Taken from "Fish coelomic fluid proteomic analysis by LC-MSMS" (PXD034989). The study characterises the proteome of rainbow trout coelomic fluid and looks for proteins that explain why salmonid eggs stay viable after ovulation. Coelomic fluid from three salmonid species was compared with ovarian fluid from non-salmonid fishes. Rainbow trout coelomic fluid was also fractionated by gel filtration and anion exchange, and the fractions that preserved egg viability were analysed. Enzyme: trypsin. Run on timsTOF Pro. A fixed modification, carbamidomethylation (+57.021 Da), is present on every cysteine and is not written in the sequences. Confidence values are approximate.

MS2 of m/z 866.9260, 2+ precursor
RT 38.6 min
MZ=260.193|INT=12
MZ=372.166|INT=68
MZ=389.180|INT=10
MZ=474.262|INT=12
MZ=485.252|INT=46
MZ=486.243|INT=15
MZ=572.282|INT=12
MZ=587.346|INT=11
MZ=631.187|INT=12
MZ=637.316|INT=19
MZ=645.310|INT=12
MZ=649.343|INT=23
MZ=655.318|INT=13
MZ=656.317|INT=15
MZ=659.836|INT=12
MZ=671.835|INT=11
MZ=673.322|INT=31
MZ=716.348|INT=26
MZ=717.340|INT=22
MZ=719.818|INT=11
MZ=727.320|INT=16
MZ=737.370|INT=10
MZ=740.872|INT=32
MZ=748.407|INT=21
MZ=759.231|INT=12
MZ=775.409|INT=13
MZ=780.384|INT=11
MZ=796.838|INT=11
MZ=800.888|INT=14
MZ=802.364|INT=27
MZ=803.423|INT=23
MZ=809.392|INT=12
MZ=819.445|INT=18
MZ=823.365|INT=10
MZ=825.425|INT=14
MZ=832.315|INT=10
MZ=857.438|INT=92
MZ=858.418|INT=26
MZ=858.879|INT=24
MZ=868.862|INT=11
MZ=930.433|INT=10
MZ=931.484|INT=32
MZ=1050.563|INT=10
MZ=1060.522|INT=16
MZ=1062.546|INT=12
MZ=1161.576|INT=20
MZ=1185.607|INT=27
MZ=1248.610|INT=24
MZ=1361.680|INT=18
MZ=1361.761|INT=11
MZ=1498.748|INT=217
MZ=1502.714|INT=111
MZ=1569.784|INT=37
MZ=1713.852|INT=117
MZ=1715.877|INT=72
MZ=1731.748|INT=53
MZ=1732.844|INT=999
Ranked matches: {"YAHLSTEQSEIAIDR": "99%"}
Mods: none | Elemental formula: C74H117N21O27 | Monoisotopic mass: 1731.8428 Da | Precursor error: -3.1 ppm | Bonds covered: 10 of 14 | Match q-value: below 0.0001 | Precursor neutral mass: 1731.837 Da | Order not shown by the fragments: S9-E10, A12-R15
Fragment ions:
1732.844	prec
1498.748	y13
372.166	b3
485.252	b4
1569.784	y14
931.484	y8
740.872	y13-H2O 2+
673.322	b6
802.364	b7
858.418	prec-NH3 2+
1248.610	y11
803.423	y7
1161.576	y10
1361.680	y12
1060.522	y9
655.318	b6-H2O
572.282	b5
474.262	y4
587.346	y5
930.433	b8